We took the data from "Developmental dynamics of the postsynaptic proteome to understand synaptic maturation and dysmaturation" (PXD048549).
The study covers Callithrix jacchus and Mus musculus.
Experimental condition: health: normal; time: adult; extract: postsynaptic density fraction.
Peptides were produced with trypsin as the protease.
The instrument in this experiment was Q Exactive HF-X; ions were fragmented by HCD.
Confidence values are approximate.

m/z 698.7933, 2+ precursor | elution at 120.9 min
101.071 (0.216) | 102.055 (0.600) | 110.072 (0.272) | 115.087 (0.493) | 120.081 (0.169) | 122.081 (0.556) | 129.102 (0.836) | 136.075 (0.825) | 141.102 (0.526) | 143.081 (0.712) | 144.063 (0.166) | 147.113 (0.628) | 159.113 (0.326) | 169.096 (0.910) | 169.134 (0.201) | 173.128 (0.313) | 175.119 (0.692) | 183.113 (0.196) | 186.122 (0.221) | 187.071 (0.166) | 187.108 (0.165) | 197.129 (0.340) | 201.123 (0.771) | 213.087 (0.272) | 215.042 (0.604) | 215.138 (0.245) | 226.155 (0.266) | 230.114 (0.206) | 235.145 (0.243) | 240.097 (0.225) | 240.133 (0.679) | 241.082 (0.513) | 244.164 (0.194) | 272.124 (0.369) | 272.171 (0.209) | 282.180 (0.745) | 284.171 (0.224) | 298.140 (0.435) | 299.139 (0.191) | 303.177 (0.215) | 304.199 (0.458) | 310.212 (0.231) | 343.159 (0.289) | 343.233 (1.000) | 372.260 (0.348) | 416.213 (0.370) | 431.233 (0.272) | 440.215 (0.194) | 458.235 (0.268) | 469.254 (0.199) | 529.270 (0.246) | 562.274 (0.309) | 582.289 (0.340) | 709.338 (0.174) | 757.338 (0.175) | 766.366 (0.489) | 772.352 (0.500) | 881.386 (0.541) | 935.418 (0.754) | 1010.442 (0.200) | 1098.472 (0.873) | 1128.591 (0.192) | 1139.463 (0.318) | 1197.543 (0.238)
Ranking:
1) QEEEN(+0.98)GFMQQR [99%]
PTMs: deamidation on N5
Formula: C56H85N17O23S
Theoretical neutral mass: 1395.5725 Da
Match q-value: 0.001
Protein: Protein piccolo (PCLO, F7GR19)
Marked peaks: 175.119 is y1, 303.177 is y2, 431.233 is y3, 562.274 is y4, 709.338 is y5, 766.366 is y6, 881.386 is y7, 1010.442 is y8, 1139.463 is y9, 240.097 is b2-H2O, 241.082 is b2-NH3, 101.071 is a1, 230.114 is a2, 102.055 is E immonium, 120.081 is F immonium